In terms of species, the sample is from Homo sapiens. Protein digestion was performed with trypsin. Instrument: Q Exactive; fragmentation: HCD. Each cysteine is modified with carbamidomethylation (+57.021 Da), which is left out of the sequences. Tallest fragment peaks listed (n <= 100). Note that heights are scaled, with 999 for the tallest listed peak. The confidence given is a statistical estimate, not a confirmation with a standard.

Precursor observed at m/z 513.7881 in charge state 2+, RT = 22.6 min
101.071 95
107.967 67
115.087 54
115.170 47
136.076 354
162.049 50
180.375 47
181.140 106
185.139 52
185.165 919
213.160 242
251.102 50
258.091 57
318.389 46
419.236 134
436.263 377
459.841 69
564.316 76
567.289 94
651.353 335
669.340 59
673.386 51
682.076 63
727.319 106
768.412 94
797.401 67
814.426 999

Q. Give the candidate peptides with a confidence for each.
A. VIYSQPSAR(+6.02)
Posterior probability: 0.99
Competing matches: -

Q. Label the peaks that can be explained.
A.
101.07: imm Q
136.08: imm Y
181.14: y1
185.17: a2
213.16: b2
251.10: int. YS
419.24: y4-NH3
436.26: y4
564.32: y5
651.35: y6
814.43: y7

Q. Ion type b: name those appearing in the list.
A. b2.

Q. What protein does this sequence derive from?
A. Junctional adhesion molecule A (F11R, Q9Y624), residues 278 to 286.